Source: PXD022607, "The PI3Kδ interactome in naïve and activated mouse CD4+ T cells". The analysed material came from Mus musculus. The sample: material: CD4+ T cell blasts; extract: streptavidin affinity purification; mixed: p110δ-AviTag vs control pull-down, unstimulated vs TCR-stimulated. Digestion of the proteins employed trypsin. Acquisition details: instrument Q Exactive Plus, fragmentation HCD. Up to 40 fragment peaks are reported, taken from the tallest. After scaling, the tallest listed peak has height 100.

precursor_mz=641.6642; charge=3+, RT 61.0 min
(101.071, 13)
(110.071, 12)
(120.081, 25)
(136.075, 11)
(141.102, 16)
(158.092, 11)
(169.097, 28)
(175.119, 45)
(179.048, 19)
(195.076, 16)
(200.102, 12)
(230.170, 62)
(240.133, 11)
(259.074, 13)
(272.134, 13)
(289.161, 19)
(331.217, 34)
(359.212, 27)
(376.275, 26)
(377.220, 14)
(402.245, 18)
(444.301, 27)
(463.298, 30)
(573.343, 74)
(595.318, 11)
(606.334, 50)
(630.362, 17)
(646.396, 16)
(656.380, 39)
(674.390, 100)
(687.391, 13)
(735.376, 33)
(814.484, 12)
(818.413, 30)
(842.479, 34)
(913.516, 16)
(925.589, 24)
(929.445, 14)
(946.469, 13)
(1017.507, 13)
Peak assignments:
m/z 101.071: imm(Q)
m/z 120.081: imm(F)
m/z 141.102: internal PA-28
m/z 158.092: y1-17
m/z 169.097: internal PA
m/z 175.119: y1
m/z 200.102: internal AQ
m/z 230.170: cleaved tag
m/z 240.133: internal PAA
m/z 272.134: y2-17
m/z 289.161: y2
m/z 331.217: b1
m/z 402.245: y3
m/z 444.301: b2
m/z 573.343: b3
m/z 606.334: y5
m/z 646.396: a4
m/z 656.380: b4-18
m/z 674.390: b4
m/z 735.376: y6
m/z 814.484: a6
m/z 818.413: y7-64
m/z 842.479: b6
m/z 913.516: b7
m/z 946.469: y8-64
m/z 1017.507: y9-64
Call: [TMT6plex]-TLETPAAQM[Oxidation]EGFLNR (confident, 99%)
Modifications: a TMT 6/10/11-plex tag on the N-terminus and oxidation on M9
Elemental formula: C80[13C]4H136N21[15N]O27S
Precursor error: -3.3 ppm
Matched intensity: 76%
Cleavages seen: 11 of 14
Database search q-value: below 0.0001
Protein's organism: Mus musculus
Order not shown by the fragments: P5-A6, Q8-M9, G11-F12